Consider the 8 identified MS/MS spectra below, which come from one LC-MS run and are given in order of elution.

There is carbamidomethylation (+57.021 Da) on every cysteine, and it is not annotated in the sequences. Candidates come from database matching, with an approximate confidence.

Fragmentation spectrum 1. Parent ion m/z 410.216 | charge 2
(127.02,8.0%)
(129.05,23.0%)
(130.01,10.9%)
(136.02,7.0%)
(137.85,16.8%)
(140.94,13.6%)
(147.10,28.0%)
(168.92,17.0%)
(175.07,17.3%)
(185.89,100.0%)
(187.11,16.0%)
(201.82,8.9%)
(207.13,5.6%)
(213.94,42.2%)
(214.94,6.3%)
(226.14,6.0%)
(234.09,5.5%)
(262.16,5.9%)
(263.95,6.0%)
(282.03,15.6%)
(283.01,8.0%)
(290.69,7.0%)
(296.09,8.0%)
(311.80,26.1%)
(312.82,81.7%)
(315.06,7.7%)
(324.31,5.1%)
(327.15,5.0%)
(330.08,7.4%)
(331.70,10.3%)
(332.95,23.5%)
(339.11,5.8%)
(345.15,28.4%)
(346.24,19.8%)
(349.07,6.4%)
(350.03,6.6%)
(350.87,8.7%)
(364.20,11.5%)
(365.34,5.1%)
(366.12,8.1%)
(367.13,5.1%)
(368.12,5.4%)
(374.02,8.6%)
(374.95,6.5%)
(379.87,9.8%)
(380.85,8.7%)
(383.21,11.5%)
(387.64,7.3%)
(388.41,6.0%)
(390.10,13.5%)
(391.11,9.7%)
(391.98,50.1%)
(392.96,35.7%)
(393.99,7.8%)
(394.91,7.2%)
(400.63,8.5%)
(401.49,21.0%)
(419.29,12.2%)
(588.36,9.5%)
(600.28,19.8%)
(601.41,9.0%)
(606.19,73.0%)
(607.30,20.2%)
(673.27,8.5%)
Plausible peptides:
  NVTDKDK (prob. 0.95)
Formula: C33H58N10O14 | Matched intensity: 31%
Explained peaks: 185.89 a(2) | 606.19 y(5) | 213.94 b(2) | 147.10 y(1) | 129.05 y(1)-H2O | 607.30 y(5) 13C | 390.10 y(3) | 673.27 b(6) | 315.06 b(3) | 262.16 y(2)

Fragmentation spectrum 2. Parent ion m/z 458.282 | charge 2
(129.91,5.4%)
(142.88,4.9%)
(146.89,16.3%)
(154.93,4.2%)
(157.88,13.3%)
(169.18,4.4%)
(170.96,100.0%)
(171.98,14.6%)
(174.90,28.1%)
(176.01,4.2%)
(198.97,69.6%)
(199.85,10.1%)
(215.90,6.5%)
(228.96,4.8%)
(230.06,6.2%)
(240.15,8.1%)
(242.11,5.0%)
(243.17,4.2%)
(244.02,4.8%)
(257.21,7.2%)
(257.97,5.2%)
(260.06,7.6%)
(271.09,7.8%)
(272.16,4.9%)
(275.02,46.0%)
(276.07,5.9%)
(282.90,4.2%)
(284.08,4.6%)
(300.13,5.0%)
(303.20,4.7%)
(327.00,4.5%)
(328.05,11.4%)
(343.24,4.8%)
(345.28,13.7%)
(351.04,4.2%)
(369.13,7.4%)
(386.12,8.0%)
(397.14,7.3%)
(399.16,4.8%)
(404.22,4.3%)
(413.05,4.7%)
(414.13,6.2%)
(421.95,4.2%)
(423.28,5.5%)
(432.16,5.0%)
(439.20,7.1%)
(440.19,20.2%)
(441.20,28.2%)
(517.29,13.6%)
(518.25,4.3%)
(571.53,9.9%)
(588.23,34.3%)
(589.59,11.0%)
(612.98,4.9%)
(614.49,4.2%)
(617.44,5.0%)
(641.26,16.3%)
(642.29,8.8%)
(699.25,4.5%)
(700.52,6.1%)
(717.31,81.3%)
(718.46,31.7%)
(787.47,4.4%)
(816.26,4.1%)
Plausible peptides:
  VVEALEKK (prob. 0.99)
Formula: C41H74N10O13 | Matched intensity: 58%
Explained peaks: 170.96 a(2) | 717.31 y(6) | 198.97 b(2) | 275.02 y(2) | 588.23 y(5) | 718.46 y(6) 13C | 146.89 y(1) | 641.26 b(6) | 517.29 y(4) | 328.05 b(3) | 642.29 b(6) 13C | 386.12 y(3)-H2O | 129.91 y(1)-NH3 | 300.13 a(3) | 399.16 b(4) | 699.25 y(6)-H2O | 404.22 y(3) | 518.25 y(4) 13C | 816.26 y(7)

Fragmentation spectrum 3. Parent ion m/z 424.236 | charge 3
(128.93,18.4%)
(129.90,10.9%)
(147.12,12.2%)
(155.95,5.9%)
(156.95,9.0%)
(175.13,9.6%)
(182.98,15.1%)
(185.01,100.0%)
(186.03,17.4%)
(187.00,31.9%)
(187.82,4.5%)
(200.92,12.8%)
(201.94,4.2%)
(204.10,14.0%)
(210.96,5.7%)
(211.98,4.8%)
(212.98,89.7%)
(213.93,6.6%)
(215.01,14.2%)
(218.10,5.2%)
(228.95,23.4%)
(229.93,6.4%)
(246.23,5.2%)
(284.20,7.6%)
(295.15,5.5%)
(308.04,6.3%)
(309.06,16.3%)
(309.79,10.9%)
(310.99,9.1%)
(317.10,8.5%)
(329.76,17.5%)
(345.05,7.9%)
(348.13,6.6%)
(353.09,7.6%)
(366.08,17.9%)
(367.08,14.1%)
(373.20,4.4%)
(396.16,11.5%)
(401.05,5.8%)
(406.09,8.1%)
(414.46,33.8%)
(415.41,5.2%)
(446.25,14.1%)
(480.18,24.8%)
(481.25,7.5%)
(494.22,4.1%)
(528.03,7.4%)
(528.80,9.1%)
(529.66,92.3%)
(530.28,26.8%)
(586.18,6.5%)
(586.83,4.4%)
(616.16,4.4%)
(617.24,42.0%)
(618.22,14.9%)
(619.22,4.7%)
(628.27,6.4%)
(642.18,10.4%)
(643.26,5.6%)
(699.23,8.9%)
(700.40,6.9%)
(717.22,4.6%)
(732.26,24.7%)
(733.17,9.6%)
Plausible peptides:
  VLAEQNADVRR (prob. 0.99)
Formula: C52H91N19O18 | Matched intensity: 35%
Explained peaks: 185.01 a(2) | 529.66 y(9)(2+) | 212.98 b(2) | 366.08 y(6)(2+) | 309.06 y(5)(2+) | 175.13 y(1) | 284.20 b(3) | 494.22 y(8)(2+)

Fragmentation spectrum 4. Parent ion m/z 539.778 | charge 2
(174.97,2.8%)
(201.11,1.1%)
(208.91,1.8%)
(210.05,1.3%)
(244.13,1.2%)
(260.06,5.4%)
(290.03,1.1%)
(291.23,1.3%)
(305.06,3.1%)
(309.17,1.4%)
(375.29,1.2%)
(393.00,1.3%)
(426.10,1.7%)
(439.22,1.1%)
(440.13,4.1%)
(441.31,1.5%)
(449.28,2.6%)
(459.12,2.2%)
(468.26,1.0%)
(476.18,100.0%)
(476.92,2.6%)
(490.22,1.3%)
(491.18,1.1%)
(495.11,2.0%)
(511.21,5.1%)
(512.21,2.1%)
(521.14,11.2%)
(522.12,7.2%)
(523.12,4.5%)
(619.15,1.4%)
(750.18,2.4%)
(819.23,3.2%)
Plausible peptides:
  VTKMEDDIK (prob. 0.90)
Formula: C45H79N11O17S | Matched intensity: 8%
Explained peaks: 260.06 y(2) | 440.13 y(7)(2+) | 819.23 b(7) | 750.18 y(6)

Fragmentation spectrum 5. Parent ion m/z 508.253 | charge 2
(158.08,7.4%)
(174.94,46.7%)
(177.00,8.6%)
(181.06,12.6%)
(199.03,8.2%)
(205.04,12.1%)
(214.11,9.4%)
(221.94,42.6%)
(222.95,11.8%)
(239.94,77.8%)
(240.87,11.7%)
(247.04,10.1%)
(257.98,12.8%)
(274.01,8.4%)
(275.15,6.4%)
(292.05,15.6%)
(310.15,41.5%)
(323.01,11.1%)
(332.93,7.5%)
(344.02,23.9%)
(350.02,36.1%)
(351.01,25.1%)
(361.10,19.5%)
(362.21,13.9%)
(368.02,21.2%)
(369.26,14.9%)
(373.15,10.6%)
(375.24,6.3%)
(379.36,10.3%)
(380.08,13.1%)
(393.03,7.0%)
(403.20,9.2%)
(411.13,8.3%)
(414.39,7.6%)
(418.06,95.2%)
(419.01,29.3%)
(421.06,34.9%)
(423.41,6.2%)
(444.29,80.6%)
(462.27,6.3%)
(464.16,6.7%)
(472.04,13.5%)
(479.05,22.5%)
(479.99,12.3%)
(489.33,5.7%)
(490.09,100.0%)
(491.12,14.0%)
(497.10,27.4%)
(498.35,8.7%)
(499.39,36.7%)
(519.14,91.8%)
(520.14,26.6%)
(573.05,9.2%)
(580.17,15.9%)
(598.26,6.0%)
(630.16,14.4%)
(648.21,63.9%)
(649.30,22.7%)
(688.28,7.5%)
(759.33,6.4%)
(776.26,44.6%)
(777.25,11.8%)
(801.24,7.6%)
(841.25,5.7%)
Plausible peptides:
  (pyro)-QKQETGWR (prob. 0.99)
Formula: C44H66N14O14 | Matched intensity: 58%
Explained peaks: 418.06 y(3) | 519.14 y(4) | 239.94 b(2) | 648.21 y(5) | 174.94 y(1) | 776.26 y(6) | 221.94 b(2)-H2O | 499.39 prec-H2O(2+) | 350.02 b(3)-H2O | 421.06 b(7)(2+) | 419.01 y(3) 13C | 497.10 b(4) | 520.14 y(4) 13C | 344.02 y(2)-NH3 | 649.30 y(5) 13C | 479.05 b(4)-H2O | 368.02 b(3) | 361.10 y(2) | 580.17 b(5)-H2O | 630.16 y(5)-H2O | 777.25 y(6) 13C | 158.08 y(1)-NH3 | 759.33 y(6)-NH3 | 598.26 b(5) | 841.25 b(7)

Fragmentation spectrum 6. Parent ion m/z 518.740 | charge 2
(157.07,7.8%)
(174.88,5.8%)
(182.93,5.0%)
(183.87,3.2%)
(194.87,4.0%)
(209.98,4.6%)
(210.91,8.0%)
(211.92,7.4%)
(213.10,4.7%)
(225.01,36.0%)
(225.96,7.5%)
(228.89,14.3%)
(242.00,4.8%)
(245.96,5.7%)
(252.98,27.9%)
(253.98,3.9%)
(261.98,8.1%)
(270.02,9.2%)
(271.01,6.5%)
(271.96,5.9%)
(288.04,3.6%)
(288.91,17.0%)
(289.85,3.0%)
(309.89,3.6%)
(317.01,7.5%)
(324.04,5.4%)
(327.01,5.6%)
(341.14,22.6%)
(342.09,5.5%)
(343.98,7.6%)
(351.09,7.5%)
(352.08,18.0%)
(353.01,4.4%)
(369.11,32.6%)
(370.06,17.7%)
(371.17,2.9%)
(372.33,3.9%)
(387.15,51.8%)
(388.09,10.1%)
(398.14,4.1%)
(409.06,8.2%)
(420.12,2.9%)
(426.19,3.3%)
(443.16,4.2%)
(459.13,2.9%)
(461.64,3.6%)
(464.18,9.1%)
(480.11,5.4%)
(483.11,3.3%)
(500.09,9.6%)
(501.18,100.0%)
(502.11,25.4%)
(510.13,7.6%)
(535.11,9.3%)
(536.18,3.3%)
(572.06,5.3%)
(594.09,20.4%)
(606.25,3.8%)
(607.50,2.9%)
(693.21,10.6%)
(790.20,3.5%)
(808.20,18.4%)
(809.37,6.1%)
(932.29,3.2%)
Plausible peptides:
  NNDVNAFDK (prob. 0.99)
Formula: C43H65N13O17 | Matched intensity: 18%
Explained peaks: 594.09 y(5) | 808.20 y(7) | 228.89 b(2) | 693.21 y(6) | 409.06 y(3) | 261.98 y(2) | 210.91 b(2)-H2O | 343.98 b(3) | 809.37 y(7) 13C | 327.01 b(3)-NH3 | 480.11 y(4) | 443.16 b(4) | 790.20 y(7)-H2O

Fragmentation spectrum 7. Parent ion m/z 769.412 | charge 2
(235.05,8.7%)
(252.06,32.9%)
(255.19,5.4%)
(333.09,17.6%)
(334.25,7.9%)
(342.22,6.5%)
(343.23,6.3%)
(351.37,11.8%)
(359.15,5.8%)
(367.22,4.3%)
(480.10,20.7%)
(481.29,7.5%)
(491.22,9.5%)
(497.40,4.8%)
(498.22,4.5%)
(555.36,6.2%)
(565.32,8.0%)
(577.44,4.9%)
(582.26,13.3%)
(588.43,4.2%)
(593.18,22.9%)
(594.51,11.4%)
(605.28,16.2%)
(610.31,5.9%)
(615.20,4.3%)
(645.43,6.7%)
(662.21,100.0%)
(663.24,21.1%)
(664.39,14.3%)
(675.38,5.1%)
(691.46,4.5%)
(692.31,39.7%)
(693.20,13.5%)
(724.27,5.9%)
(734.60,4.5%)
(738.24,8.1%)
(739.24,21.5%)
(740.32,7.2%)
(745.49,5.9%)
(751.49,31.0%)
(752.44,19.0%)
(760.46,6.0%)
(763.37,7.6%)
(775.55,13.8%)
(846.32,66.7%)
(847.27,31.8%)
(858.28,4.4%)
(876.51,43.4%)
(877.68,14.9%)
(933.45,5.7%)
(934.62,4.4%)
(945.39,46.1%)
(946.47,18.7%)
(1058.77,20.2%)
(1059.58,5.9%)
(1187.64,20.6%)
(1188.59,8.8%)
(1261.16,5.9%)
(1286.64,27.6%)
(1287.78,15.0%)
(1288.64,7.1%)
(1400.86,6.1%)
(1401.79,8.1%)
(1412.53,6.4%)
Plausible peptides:
  HNVELVAIGNGTASR (prob. 0.99)
Formula: C64H108N22O22 | Matched intensity: 74%
Explained peaks: 662.21 y(7) | 846.32 y(9) | 945.39 y(10) | 876.51 b(8) | 692.31 b(6) | 252.06 b(2) | 847.27 y(9) 13C | 1286.64 y(13) | 593.18 b(5) | 663.24 y(7) 13C | 480.10 b(4) | 1187.64 y(12) | 1058.77 y(11) | 946.47 y(10) 13C | 333.09 y(3) or b(3)-H2O | 605.28 y(6) | 1287.78 y(13) 13C | 877.68 b(8) 13C | 775.55 y(8) | 693.20 b(6) 13C | 351.37 b(3) | 594.51 y(12)(2+) | 491.22 y(5) | 235.05 b(2)-NH3 | 565.32 a(5) | 763.37 b(7) | 481.29 b(4) 13C | 1400.86 y(14) | 760.46 prec-H2O(2+) | 1059.58 y(11) 13C | 745.49 b(7)-H2O | 933.45 b(9) | 675.38 b(6)-NH3 | 858.28 b(8)-H2O

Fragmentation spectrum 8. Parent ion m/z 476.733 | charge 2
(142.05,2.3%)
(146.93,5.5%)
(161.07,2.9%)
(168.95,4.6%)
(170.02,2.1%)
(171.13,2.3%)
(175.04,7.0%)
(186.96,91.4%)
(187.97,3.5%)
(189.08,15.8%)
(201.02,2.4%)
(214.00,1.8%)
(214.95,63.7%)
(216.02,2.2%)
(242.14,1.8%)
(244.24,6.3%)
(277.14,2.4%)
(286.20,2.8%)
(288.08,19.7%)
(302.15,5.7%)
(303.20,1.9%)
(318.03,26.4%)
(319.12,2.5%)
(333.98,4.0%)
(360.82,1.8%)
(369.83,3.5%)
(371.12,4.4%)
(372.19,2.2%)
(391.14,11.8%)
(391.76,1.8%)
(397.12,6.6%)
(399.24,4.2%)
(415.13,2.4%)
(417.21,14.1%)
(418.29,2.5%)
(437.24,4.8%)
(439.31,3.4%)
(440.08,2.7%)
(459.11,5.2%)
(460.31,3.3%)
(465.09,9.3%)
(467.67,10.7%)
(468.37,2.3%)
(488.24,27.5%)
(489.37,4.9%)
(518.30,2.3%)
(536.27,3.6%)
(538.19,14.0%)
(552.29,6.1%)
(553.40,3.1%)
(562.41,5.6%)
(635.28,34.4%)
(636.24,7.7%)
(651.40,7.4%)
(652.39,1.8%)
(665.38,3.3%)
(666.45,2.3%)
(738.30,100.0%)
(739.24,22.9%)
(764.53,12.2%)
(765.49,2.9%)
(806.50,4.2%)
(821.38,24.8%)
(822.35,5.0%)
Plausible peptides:
  MGEFAELR (prob. 0.99)
Formula: C41H65N11O13S | Matched intensity: 35%
Explained peaks: 635.28 y(5) | 488.24 y(4) | 318.03 b(3) | 821.38 y(7) | 288.08 y(2) | 189.08 b(2) | 417.21 y(3) | 764.53 y(6) | 467.67 prec-H2O(2+) | 465.09 b(4) | 636.24 y(5) 13C | 175.04 y(1) | 822.35 y(7) 13C | 489.37 y(4) 13C | 399.24 y(3)-H2O | 536.27 b(5) | 765.49 y(6) 13C | 161.07 a(2) | 418.29 y(3) 13C

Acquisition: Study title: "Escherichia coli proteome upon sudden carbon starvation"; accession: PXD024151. The biological source of the sample is Escherichia coli. Recorded for this sample: material: cells. The protein sample was treated with trypsin for digestion. Spectra were acquired by CID fragmentation; the instrument was LTQ Orbitrap Elite. Expect fragment mass errors of up to 0.5 m/z.